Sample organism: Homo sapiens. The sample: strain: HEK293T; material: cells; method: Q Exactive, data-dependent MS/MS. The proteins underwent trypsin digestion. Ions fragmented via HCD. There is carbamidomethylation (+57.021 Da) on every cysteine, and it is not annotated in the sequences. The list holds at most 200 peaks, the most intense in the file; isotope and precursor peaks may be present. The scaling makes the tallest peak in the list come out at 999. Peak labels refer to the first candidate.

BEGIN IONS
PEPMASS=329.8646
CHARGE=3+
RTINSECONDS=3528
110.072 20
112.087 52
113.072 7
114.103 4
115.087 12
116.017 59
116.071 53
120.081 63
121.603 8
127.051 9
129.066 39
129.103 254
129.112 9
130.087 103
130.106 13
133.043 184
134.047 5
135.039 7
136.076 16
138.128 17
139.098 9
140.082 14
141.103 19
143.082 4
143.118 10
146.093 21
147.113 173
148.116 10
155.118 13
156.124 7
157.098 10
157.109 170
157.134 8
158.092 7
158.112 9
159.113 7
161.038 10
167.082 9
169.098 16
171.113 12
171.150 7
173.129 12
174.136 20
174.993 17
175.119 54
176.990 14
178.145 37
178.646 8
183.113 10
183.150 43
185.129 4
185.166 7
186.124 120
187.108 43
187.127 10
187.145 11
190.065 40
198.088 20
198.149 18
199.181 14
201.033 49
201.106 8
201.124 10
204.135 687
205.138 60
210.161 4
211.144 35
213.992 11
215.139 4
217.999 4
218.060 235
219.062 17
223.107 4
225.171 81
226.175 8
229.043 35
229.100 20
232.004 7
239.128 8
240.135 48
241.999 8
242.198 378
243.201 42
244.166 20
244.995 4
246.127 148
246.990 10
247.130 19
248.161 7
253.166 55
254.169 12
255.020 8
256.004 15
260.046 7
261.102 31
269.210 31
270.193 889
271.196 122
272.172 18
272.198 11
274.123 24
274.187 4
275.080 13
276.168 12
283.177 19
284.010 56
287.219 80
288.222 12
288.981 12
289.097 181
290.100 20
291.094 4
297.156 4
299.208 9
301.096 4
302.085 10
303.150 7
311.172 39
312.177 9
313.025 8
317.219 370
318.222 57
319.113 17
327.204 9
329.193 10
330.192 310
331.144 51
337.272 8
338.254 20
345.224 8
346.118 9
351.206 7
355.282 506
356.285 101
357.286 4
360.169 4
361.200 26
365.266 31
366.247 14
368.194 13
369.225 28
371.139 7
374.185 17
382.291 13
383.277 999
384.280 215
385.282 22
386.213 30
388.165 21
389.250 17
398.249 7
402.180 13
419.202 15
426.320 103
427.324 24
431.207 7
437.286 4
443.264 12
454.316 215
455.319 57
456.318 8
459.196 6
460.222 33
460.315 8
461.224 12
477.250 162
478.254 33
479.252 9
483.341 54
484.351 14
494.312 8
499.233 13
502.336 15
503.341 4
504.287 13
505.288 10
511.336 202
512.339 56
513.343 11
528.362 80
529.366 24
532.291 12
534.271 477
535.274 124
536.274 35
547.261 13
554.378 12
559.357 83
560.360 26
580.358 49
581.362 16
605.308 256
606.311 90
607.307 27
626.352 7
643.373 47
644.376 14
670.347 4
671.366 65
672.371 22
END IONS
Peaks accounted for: 112.087 R-17 immonium, 129.066 internal AG, 129.103 y1-18, 129.112 a1, 130.087 y1-17, 130.106 y1-18+i, 133.043 C(cam) immonium, 134.047 C(cam) immonium+i, 143.118 internal IG-28, 147.113 y1, 148.116 y1+i, 157.134 internal IA-28, 159.113 y3^2, 171.113 internal IG, 185.129 internal IA, 186.124 y2-18, 187.108 y2-17, 187.127 y2-18+i, 190.065 internal GC-28, 204.135 y2, 205.138 y2+i, 218.060 internal GC, 219.062 internal GC+i, 239.128 y4^2, 240.135 y7^3, 242.198 a2, 243.201 a2+i, 246.127 internal CI-28, 247.130 internal CI-28+i, 253.166 b2-17, 254.169 b2-17+i, 270.193 b2, 271.196 b2+i, 272.198 b2+2i, 274.123 internal CI, 289.097 internal AGC, 290.100 internal AGC+i, 299.208 y3-18, 317.219 y3, 318.222 y3+i, 331.144 internal GCI, 355.282 a3, 356.285 a3+i, 357.286 a3+2i, 365.266 b3-18, 366.247 b3-17, 383.277 b3, 384.280 b3+i, 385.282 b3+2i, 388.165 internal GCIG, 402.180 internal IAGC, 426.320 a4, 427.324 a4+i, 437.286 b4-17, 454.316 b4, 455.319 b4+i, 456.318 b4+2i, 460.222 y4-17, 461.224 y4-17+i, 477.250 y4, 478.254 y4+i, 483.341 a5, 494.312 b5-17, 511.336 b5, 512.339 b5+i, 513.343 b5+2i, 534.271 y5, 535.274 y5+i, 536.274 y5+2i, 605.308 y6, 606.311 y6+i, 643.373 a6, 644.376 a6+i, 671.366 b6, 672.371 b6+i
Candidate sequences:
1. RLIAGCIGK - 99%
Modified residues: only the fixed ones; Molecular formula: C42H78N14O11S; Calculated monoisotopic mass: 986.5695 Da; Precursor mass error: +2.5 ppm; Source protein: Exportin-5 (XPO5, Q9HAV4); Measured neutral mass: 986.572 Da; Order not fixed by the main ion series: R1-L2